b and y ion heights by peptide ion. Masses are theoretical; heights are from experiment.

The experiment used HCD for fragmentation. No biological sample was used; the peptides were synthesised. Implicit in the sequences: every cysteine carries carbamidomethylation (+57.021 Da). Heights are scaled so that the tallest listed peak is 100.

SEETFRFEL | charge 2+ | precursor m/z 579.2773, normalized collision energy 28
132.102 (18) <y1>
217.082 (68) <b2>
261.145 (2) <y2>
346.124 (13) <b3>
406.719 (2) <y6^2>
447.172 (4) <b4>
449.209 (2) <b7^2>
513.730 (4) <b8^2>
564.314 (14) <y4>
711.382 (29) <y5>
750.342 (11) <b6>
812.430 (55) <y6>
897.410 (7) <b7>
941.473 (100) <y7>
1026.453 (15) <b8>
1070.515 (3) <y8>

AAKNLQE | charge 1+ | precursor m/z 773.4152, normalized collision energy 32
271.176 (25) <b3>
276.119 (30) <y2>
385.219 (91) <b4>
498.303 (100) <b5>
626.362 (32) <b6>
631.341 (43) <y5>

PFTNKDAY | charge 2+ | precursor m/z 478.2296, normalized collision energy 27
182.081 (100) <y1>
245.128 (37) <b2>
253.118 (14) <y2>
294.661 (3) <b5^2>
346.176 (8) <b3>
352.174 (14) <b6^2>
387.693 (29) <b7^2>
429.703 (4) <y7^2>
460.219 (9) <b4>
496.240 (11) <y4>
588.314 (9) <b5>
610.283 (13) <y5>
703.341 (9) <b6>
711.331 (82) <y6>
774.378 (22) <b7>
858.399 (65) <y7>

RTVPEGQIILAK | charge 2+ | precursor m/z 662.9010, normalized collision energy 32
147.113 (42) <y1>
218.150 (60) <y2>
258.156 (2) <b2>
320.674 (4) <b6^2>
331.234 (42) <y3>
357.224 (18) <b3>
384.704 (22) <b7^2>
441.246 (44) <b8^2>
444.318 (14) <y4>
497.788 (22) <b9^2>
554.330 (5) <b10^2>
557.402 (2) <y5>
583.320 (16) <b5>
589.848 (1) <b11^2>
640.341 (5) <b6>
742.482 (3) <y7>
768.400 (91) <b7>
881.484 (100) <b8>
968.578 (7) <y9>
994.568 (71) <b9>
1107.652 (35) <b10>
1168.694 (2) <y11>
1178.689 (26) <b11>

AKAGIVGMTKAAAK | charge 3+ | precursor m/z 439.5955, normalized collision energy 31
147.113 (35) <y1>
200.139 (38) <b2>
218.150 (12) <y2>
244.663 (3) <y5^2>
271.176 (12) <b3>
289.187 (8) <y3>
295.187 (9) <y6^2>
328.198 (2) <b4>
360.224 (18) <y4>
360.707 (6) <y7^2>
389.218 (22) <y8^2>
438.752 (64) <y9^2>
441.282 (19) <b5>
488.319 (15) <y5>
495.294 (10) <y10^2>
514.800 (3) <b11^2>
523.805 (34) <y11^2>
540.350 (4) <b6>
550.318 (8) <b12^2>
559.324 (89) <y12^2>
589.367 (34) <y6>
597.372 (13) <b7>
623.371 (10) <y13^2>
720.407 (21) <y7>
728.412 (3) <b8>
777.429 (100) <y8>
829.460 (4) <b9>
876.497 (43) <y9>

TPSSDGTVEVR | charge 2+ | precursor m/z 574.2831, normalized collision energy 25
199.108 (25) <b2>
274.187 (17) <y2>
488.199 (8) <b5>
523.759 (100) <y10^2>
660.367 (17) <y6>
775.394 (17) <y7>
862.427 (17) <y8>
949.458 (42) <y9>

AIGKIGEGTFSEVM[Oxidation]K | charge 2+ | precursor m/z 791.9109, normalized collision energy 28
147.113 (16) <y1>
185.128 (15) <b2>
242.150 (4) <b3>
294.148 (34) <y2>
370.245 (31) <b4>
393.217 (19) <y3>
483.329 (72) <b5>
522.259 (6) <y4>
540.350 (13) <b6>
595.806 (6) <b12^2>
607.292 (3) <y11^2>
609.291 (14) <y5>
645.340 (4) <b13^2>
669.393 (21) <b7>
671.340 (19) <y12^2>
699.850 (85) <y13^2>
718.858 (4) <b14^2>
756.392 (15) <y14^2>
827.462 (5) <b9>
857.407 (5) <y7>
914.429 (34) <y8>
974.531 (4) <b10>
1043.471 (10) <y9>
1061.563 (2) <b11>
1100.493 (100) <y10>
1190.605 (11) <b12>
1213.577 (65) <y11>
1289.674 (13) <b13>
1341.672 (2) <y12>
1398.693 (15) <y13>
1436.709 (2) <b14>

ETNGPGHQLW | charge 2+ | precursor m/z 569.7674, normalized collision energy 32
205.097 (100) <y1>
231.098 (13) <b2>
318.181 (16) <y2>
369.190 (9) <y6^2>
583.299 (12) <y4>
693.295 (9) <b7>
737.373 (46) <y6>
794.394 (44) <y7>
821.354 (26) <b8>
908.437 (23) <y8>
934.438 (27) <b9>
1009.485 (6) <y9>

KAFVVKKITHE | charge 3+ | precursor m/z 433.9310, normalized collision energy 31
148.060 (29) <y1>
200.139 (5) <b2>
285.119 (44) <y2>
314.177 (18) <y5^2>
347.208 (8) <b3>
378.224 (15) <y6^2>
386.167 (35) <y3>
427.758 (18) <y7^2>
446.276 (24) <b4>
477.293 (27) <y8^2>
499.251 (52) <y4>
545.345 (14) <b5>
550.827 (48) <y9^2>
576.866 (9) <b10^2>
586.345 (100) <y10^2>
627.346 (52) <y5>
673.440 (6) <b6>
755.441 (30) <y6>
854.509 (18) <y7>
953.578 (8) <y8>

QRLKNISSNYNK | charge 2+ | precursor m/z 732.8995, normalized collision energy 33
147.113 (36) <y1>
261.156 (100) <y2>
285.167 (27) <b2>
398.251 (8) <b3>
424.219 (27) <y3>
521.294 (11) <b9^2>
526.346 (28) <b4>
538.262 (15) <y4>
602.825 (15) <b10^2>
625.294 (16) <y5>
640.389 (26) <b5>
659.847 (38) <b11^2>
712.326 (28) <y6>
753.473 (37) <b6>
825.410 (9) <y7>
840.505 (22) <b7>
927.537 (14) <b8>
939.453 (15) <y8>
1041.580 (44) <b9>
1180.632 (8) <y10>
1204.643 (43) <b10>
1318.686 (17) <b11>

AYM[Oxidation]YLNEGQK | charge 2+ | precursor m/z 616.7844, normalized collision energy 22
147.113 (10) <y1>
235.108 (23) <b2>
275.171 (3) <y2>
332.193 (12) <y3>
382.143 (47) <b3>
461.235 (10) <y4>
499.734 (87) <y8^2>
545.206 (13) <b4>
575.278 (40) <y5>
581.266 (27) <y9^2>
658.291 (15) <b5>
688.362 (32) <y6>
772.333 (3) <b6>
851.426 (100) <y7>
901.376 (5) <b7>
998.461 (53) <y8>
1086.456 (5) <b9>

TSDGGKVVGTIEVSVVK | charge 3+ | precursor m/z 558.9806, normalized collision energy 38
147.113 (86) <y1>
173.128 (4) <y3^2>
189.087 (82) <b2>
246.181 (88) <y2>
304.114 (4) <b3>
345.250 (30) <y3>
361.135 (4) <b4>
401.209 (16) <b9^2>
432.282 (84) <y4>
531.350 (65) <y5>
546.252 (18) <b6>
645.320 (39) <b7>
660.393 (100) <y6>
744.389 (12) <b8>
773.477 (33) <y7>
801.410 (18) <b9>
874.524 (11) <y8>
902.458 (11) <b10>
931.546 (65) <y9>
1030.614 (47) <y10>
1129.683 (19) <y11>

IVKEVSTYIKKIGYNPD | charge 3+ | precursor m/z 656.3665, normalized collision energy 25
134.045 (5) <y1>
213.160 (21) <b2>
231.098 (81) <y2>
341.255 (3) <b3>
345.140 (5) <y3>
467.753 (4) <y8^2>
470.297 (4) <b4>
569.366 (4) <b5>
699.867 (8) <y12^2>
701.937 (4) <b12^2>
730.448 (3) <b13^2>
749.401 (10) <y13^2>
806.404 (5) <y7>
811.979 (9) <b14^2>
813.922 (31) <y14^2>
869.001 (49) <b15^2>
877.970 (100) <y15^2>
927.504 (13) <y16^2>
934.499 (6) <y8>
1047.583 (3) <y9>

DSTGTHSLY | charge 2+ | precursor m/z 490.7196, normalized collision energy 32
182.081 (100) <y1>
203.066 (30) <b2>
295.165 (6) <y2>
389.690 (6) <y7^2>
519.256 (16) <y4>
599.242 (7) <b6>
620.304 (8) <y5>
677.325 (29) <y6>
686.274 (20) <b7>
778.373 (26) <y7>
799.358 (6) <b8>